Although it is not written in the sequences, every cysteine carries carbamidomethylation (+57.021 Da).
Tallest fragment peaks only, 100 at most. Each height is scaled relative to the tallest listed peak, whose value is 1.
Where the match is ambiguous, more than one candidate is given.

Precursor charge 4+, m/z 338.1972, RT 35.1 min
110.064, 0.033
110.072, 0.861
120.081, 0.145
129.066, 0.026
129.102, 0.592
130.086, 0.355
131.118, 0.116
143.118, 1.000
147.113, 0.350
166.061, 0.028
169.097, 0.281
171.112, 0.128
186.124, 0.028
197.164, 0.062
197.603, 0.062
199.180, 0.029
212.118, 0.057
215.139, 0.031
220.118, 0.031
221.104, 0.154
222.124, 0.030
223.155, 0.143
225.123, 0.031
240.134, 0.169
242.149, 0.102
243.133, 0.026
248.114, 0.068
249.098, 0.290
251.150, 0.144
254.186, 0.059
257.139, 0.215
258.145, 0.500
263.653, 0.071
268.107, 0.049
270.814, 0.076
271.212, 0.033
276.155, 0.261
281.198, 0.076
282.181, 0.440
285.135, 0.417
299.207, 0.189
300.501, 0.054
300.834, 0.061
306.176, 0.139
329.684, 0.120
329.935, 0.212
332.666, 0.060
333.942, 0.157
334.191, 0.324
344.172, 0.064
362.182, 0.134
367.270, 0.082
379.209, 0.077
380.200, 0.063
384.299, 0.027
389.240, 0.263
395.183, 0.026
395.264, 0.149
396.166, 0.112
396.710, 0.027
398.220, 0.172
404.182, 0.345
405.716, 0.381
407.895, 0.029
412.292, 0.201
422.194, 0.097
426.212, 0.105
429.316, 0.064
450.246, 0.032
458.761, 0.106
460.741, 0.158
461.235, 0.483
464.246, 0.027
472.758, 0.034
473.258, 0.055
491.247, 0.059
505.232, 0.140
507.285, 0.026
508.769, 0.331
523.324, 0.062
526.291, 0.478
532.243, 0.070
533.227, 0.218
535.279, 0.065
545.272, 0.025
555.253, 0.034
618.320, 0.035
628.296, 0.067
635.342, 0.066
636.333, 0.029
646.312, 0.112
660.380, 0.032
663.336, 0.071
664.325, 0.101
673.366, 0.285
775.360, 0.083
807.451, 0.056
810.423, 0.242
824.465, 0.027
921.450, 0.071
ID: KGILQHFHIEK
Posterior probability: 0.99
Modified residues: none
Chemical formula: C63H100N18O15
Error: -1.4 ppm
Protein: Chordin-like protein 1 (CHRDL1, Q9BU40)
Protein positions: 383-393
Observed mass: 1348.760 Da
Order not shown by the fragments: none
Assignments:
- 147.113: y1
- 276.155: y2
- 389.240: y3
- 526.291: y4
- 263.653: y4 2+
- 673.366: y5
- 225.123: y5 3+
- 810.423: y6
- 405.716: y6 2+
- 270.814: y6 3+
- 407.895: y10 3+
- 306.176: y10 4+
- 186.124: b2
- 299.207: b3
- 412.292: b4
- 129.102: y1-H2O
- 130.086: y1-NH3
- 258.145: y2-H2O
- 396.710: y6-H2O 2+
- 921.450: y7-NH3
- 460.741: y7-H2O 2+
- 461.235: y7-NH3 2+
- 169.097: b2-NH3
- 281.198: b3-H2O
- 282.181: b3-NH3
- 395.264: b4-NH3
- 523.324: b5-NH3
- 660.380: b6-NH3
- 807.451: b7-NH3
- 472.758: b8-NH3 2+
- 271.212: a3
- 384.299: a4
- 333.942: prec-NH3 4+
- 143.118: int GI-CO
- 171.112: int GI
- 215.139: int IE-CO
- 223.155: int HI-CO
- 242.149: int LQ
- 243.133: int IE
- 251.150: int HI
- 257.139: int HF-CO
- 285.135: int HF
- 379.209: int LQH
- 398.220: int FHI
- 422.194: int HFH
- 535.279: int HFHI
- 110.072: imm(H)
- 120.081: imm(F)

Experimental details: The sample was taken from Homo sapiens. Protein digestion was performed with trypsin. Tandem mass spectra were obtained by HCD.